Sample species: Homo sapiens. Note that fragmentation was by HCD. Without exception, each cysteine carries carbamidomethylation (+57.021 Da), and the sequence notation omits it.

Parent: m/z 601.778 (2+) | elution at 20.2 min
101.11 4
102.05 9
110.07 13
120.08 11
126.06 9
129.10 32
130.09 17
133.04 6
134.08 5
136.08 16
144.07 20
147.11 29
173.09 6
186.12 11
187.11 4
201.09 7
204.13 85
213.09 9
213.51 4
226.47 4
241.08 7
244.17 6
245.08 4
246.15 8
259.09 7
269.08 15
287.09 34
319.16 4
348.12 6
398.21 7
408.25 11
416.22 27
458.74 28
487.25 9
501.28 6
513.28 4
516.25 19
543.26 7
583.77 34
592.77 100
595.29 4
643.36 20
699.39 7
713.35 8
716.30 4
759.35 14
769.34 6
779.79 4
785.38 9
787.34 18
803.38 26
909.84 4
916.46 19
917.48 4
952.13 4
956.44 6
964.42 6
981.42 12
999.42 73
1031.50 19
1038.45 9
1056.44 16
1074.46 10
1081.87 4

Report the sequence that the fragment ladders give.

Precursor at m/z 601.778 and 2+, hence neutral mass 1201.541 Da.

The y series is read from the C-terminus and starts from water plus a proton (19.018):
y1 147.11: +128.09 = K
y2 204.13: +57.02 = G
y3 319.16: +115.03 = D
y4 416.22: +97.06 = P
y5 487.25: +71.03 = A
y6 643.36: +156.11 = R
y7 803.38: +160.02 = C(+57.02)
y8 916.46: +113.08 = L/I
y9 1031.50: +115.04 = D
Intact peptide (MH+) less the final y ion: 171.05 = tentatively G + N, order unknown

From the N-terminus, the b series, with one proton (1.007) as its origin:
b? 287.09: +286.08 = a stretch that the mass alone does not identify
b? 716.30: +429.21 = a stretch that the mass alone does not identify
b? 787.34: +71.04 = A
b? 999.42: +212.08 = tentatively D + P, order unknown
b? 1056.44: +57.02 = G
Last b ion to whole peptide (MH+, less water): 128.10 = K

So far the sequence reads (171.05 Da)DLCRAPDGK, with masses in place of the unread parts. L = Leu or Ile.

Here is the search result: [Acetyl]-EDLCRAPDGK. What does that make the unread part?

The gap of 171.05 is [Acetyl]-E, calculated 171.053.
The whole peptide comes to 1201.540 Da, against 1201.541 measured.

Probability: 99%
Peak assignments: {"imm K": 101.11, "imm E": 102.05, "y1-H2O": 129.10, "y1-NH3": 130.09, "imm C(cam)": 133.04, "a1": 144.07, "y1": 147.11, "y2-H2O": 186.12, "y2-NH3": 187.11, "y2": 204.13, "PD internal": 213.09, "a2": 259.09, "b2-H2O": 269.08, "b2": 287.09, "y3": 319.16, "y4-H2O": 398.21, "y4": 416.22, "y8 2+": 458.74, "y5": 487.25, "y9 2+": 516.25, "precursor-H2O 2+": 592.77, "y6": 643.36, "b5": 716.30, "b6-H2O": 769.34, "y7-H2O": 785.38, "b6": 787.34, "y7": 803.38, "y8": 916.46, "b8-H2O": 981.42, "b8": 999.42, "y9": 1031.50, "b9-H2O": 1038.45, "b9": 1056.44}